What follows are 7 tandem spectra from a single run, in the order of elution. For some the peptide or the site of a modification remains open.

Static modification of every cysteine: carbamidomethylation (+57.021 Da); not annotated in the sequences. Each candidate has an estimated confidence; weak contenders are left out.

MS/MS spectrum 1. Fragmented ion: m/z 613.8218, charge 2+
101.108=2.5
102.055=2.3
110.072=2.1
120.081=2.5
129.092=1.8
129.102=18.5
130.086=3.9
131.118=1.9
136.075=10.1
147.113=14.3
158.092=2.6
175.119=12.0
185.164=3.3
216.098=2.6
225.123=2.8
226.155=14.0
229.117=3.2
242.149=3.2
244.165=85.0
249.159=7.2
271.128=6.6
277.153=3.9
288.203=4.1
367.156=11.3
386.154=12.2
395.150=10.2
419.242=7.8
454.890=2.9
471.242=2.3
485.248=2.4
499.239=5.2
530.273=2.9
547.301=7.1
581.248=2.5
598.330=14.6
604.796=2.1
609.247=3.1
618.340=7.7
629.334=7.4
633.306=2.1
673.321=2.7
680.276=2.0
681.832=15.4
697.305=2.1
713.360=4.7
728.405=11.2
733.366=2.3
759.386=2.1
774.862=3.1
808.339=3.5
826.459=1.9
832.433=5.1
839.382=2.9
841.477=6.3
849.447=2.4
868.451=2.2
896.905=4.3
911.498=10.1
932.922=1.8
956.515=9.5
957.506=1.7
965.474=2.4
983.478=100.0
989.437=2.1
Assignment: [+27.9949]-EIDLVNRDPK (strong)
Fragment assignments:
101.108,Imm-K
102.055,Imm-E
129.102,y1-H2O
130.086,y1-NH3
147.113,y1
226.155,y2-H2O
229.117,internal-ID
244.165,y2
271.128,b2
386.154,b3
471.242,a4
485.248,internal-VNRD
499.239,b4
629.334,y5
728.405,y6
868.451,b7
956.515,y8
965.474,b8-H2O
983.478,b8

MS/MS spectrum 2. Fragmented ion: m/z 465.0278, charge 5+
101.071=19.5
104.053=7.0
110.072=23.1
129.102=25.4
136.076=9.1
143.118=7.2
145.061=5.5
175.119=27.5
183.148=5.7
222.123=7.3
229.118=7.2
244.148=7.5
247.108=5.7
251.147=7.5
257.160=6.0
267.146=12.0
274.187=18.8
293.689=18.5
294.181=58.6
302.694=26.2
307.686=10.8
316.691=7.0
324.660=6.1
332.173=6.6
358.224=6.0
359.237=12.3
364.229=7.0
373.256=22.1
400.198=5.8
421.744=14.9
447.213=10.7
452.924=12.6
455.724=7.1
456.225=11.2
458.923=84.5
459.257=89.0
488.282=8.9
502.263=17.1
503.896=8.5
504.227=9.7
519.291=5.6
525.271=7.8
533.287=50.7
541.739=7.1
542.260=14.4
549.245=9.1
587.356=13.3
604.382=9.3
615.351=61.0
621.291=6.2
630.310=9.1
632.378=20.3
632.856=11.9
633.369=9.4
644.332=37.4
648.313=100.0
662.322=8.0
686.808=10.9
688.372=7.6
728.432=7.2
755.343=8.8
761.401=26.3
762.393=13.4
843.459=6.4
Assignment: TKN[+0.9840]GLSPIHMAAQGDHLDCVR (weak)
Fragment assignments:
101.071,Imm-Q
104.053,Imm-M
110.072,Imm-H
175.119,y1
257.160,y2-NH3
274.187,y2
400.198,y6²⁺
503.896,y13³⁺
504.227,y13³⁺+i
541.739,y9-NH3²⁺
549.245,y4
621.291,y11²⁺
662.322,y5
686.808,y12²⁺
755.343,y13²⁺

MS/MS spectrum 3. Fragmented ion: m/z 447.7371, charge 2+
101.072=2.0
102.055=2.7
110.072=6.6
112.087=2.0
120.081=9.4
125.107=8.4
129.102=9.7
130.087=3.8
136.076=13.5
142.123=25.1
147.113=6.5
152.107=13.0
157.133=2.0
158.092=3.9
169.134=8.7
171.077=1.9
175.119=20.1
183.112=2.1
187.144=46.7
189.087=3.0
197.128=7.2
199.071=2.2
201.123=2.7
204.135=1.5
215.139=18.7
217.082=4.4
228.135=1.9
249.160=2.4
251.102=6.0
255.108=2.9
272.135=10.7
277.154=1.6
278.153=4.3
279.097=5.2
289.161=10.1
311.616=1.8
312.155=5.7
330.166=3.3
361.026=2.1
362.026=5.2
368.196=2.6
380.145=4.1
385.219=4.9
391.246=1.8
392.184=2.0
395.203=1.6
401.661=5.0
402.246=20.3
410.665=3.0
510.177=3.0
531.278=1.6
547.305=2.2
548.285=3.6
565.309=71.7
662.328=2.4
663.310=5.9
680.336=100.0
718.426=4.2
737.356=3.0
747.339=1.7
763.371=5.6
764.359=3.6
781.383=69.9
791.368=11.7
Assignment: LTDYLNR (very strong)
Fragment assignments:
112.087,Imm-R-NH3
136.076,Imm-Y
158.092,y1-NH3
175.119,y1
187.144,a2
189.087,internal-TD-CO
197.128,b2-H2O
199.071,internal-TD-H2O
215.139,b2
217.082,internal-TD
228.135,internal-LN
249.160,internal-YL-CO
251.102,internal-DY-CO
272.135,y2-NH3
277.154,internal-YL
279.097,internal-DY
289.161,y2
312.155,b3-H2O
330.166,b3
380.145,internal-TDY
385.219,y3-NH3
392.184,internal-DYL
402.246,y3
548.285,y4-NH3
565.309,y4
662.328,y5-H2O
663.310,y5-NH3
680.336,y5
763.371,y6-H2O
764.359,y6-NH3
781.383,y6

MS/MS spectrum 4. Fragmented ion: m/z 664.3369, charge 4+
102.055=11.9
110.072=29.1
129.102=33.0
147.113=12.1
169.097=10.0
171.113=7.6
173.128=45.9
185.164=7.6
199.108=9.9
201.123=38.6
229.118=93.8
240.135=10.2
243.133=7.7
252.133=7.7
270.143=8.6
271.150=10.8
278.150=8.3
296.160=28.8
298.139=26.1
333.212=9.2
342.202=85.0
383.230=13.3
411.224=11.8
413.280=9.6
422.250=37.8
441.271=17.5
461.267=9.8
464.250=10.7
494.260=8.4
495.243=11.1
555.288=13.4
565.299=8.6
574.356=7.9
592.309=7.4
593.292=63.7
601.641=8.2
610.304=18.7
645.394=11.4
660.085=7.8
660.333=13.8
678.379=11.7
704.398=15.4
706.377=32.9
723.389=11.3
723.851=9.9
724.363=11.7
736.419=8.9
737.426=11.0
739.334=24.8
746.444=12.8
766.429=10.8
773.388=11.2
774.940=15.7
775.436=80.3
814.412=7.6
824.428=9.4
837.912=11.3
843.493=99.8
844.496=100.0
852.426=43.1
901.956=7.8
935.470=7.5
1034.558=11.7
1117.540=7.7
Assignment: NRPGNALEKEVESIGAHLNAYS[+27.9949]TR (weak) or NRPGNALEKEVESIGAHLNAYST[+27.9949]R (very weak)
These differ only in where the modification sits.
Fragment assignments for the leading candidate:
102.055,Imm-E
110.072,Imm-H
270.143,b5²⁺
271.150,b2
495.243,y8²⁺
555.288,b10²⁺
601.641,b17³⁺
610.304,b6
660.085,prec-NH3⁴⁺
660.333,b12-H2O²⁺
723.389,b7
723.851,y13²⁺
739.334,y6
773.388,y14²⁺
824.428,b16-H2O²⁺
837.912,y15²⁺
852.426,b8
901.956,b17²⁺
1117.540,y10

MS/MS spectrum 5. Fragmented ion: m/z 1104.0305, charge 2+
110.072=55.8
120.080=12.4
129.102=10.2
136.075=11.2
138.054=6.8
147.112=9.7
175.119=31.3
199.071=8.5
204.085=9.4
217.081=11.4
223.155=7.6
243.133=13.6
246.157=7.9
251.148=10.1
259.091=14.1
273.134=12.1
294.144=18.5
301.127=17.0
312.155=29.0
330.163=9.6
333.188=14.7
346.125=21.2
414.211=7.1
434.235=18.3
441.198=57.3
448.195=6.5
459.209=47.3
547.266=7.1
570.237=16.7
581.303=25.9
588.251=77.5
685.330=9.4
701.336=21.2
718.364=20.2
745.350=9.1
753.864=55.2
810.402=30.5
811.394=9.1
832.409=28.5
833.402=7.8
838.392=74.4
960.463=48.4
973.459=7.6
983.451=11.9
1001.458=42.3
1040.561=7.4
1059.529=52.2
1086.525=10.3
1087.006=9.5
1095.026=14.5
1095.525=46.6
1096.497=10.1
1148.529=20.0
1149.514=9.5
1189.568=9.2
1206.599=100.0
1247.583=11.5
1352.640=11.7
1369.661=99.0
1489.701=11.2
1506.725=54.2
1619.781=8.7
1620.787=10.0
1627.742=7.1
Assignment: [+27.9949]-ITSEELHYFVQNHFTSAR (strong)
Fragment assignments:
110.072,Imm-H
120.080,Imm-F
136.075,Imm-Y
175.119,y1
199.071,internal-SE-H2O
217.081,internal-SE
223.155,internal-LH-CO
243.133,b2
246.157,y2
251.148,internal-LH
259.091,internal-EE
273.134,internal-HY-CO
301.127,internal-HY
312.155,b3-H2O
330.163,b3
333.188,y3
346.125,internal-SEE
414.211,internal-LHY
434.235,y4
441.198,b4-H2O
448.195,internal-HYF
459.209,b4
547.266,internal-HYFV
570.237,b5-H2O
581.303,y5
588.251,b5
685.330,y11²⁺
701.336,b6
718.364,y6
745.350,b12²⁺
753.864,y12²⁺
810.402,y13²⁺
832.409,y7
838.392,b7
960.463,y8
973.459,a8
983.451,b8-H2O
1001.458,b8
1059.529,y9
1095.026,prec-H2O²⁺
1095.525,prec-NH3²⁺
1148.529,b9
1189.568,y10-NH3
1206.599,y10
1247.583,b10
1352.640,y11-NH3
1369.661,y11
1489.701,b12
1506.725,y12
1619.781,y13
1620.787,y13+i

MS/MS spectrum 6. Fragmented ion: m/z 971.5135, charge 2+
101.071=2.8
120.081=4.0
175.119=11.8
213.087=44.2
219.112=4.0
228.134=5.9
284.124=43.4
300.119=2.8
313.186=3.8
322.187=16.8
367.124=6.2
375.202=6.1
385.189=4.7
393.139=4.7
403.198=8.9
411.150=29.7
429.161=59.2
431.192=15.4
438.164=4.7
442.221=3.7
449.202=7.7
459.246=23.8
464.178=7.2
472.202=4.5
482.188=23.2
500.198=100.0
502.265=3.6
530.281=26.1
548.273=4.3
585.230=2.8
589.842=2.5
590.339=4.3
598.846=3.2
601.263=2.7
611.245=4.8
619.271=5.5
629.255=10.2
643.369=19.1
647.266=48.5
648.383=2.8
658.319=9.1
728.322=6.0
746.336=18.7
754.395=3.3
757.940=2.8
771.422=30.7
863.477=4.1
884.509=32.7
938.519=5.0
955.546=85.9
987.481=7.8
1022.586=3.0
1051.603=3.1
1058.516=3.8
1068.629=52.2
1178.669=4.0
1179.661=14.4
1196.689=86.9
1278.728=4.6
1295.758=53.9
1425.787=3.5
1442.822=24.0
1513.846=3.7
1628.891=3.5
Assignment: [+27.9949]-TSPDAFVQIALQLAHFR (moderate) or TS[+27.9949]PDAFVQIALQLAHFR (very weak) or T[+27.9949]SPDAFVQIALQLAHFR (very weak)
These differ only in where the modification sits.
Fragment assignments for the leading candidate:
101.071,Imm-Q
120.081,Imm-F
175.119,y1
213.087,internal-PD
219.112,internal-AF
228.134,internal-VQ
284.124,internal-PDA
300.119,internal-SPD
313.186,internal-QIA
322.187,y2
375.202,internal-FVQ
411.150,b4-H2O
429.161,b4
431.192,internal-PDAF
442.221,y3-NH3
459.246,y3
472.202,a5
482.188,b5-H2O
500.198,b5
530.281,y4
590.339,y10-NH3²⁺
598.846,y10²⁺
619.271,a6
629.255,b6-H2O
643.369,y5
647.266,b6
648.383,y11²⁺
658.319,internal-PDAFVQ
728.322,b7-H2O
746.336,b7
754.395,y6-NH3
771.422,y6
863.477,y15²⁺
884.509,y7
938.519,y8-NH3
955.546,y8
987.481,b9
1051.603,y9-NH3
1058.516,b10
1068.629,y9
1179.661,y10-NH3
1196.689,y10
1278.728,y11-NH3
1295.758,y11
1425.787,y12-NH3
1442.822,y12
1628.891,y14

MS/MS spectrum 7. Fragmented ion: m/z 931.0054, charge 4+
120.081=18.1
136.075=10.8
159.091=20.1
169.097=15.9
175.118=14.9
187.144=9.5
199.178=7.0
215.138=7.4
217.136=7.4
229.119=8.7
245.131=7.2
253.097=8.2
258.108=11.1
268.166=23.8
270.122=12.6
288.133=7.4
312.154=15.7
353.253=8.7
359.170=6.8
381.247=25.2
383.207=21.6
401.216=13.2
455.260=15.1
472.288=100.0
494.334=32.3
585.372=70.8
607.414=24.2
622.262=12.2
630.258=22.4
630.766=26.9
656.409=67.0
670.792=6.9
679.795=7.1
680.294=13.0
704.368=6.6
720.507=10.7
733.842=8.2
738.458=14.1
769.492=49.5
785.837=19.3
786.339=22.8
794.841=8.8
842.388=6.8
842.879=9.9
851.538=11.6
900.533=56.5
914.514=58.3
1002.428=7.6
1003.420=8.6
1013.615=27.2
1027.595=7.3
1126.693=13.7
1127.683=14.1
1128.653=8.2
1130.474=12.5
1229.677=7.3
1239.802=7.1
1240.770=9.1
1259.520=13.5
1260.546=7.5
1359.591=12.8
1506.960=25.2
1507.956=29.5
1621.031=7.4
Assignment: LTHTS[+27.9949]TM[+15.9949]DAQEVETIWTILPAVILIMIALPSLR (very weak) or LTHT[+27.9949]STM[+15.9949]DAQEVETIWTILPAVILIMIALPSLR (very weak) or LTHTST[+27.9949]M[+15.9949]DAQEVETIWTILPAVILIMIALPSLR (very weak)
These differ only in where the modification sits.
Fragment assignments for the leading candidate:
159.091,Imm-W
169.097,internal-PA
175.118,y1
187.144,a2
215.138,b2
217.136,internal-IM-CO
229.119,internal-EV
245.131,internal-IM
258.108,internal-QE
268.166,internal-PAV
270.122,internal-WT-H2O
288.133,internal-WT
381.247,internal-LPAV
383.207,internal-TIW-H2O
401.216,internal-TIW
455.260,y4-NH3
472.288,y4
494.334,internal-PAVIL
585.372,y5
607.414,internal-PAVILI
630.258,b11²⁺
656.409,y6
670.792,b12-H2O²⁺
679.795,b12²⁺
769.492,y7
785.837,b14-H2O²⁺
786.339,b14-NH3²⁺
794.841,b14²⁺
842.388,b15-H2O²⁺
842.879,b15-NH3²⁺
900.533,y8
1002.428,b9
1013.615,y9
1126.693,y10
1130.474,b10
1239.802,y11
1259.520,b11
1506.960,y14
1507.956,y14+i

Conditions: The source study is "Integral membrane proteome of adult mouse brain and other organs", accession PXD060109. The material is from Mus musculus. Sample conditions: genotype: wild type; material: heart; extract: integral membrane fraction (carbonate-extracted); time: adult. The peptides result from digestion with trypsin.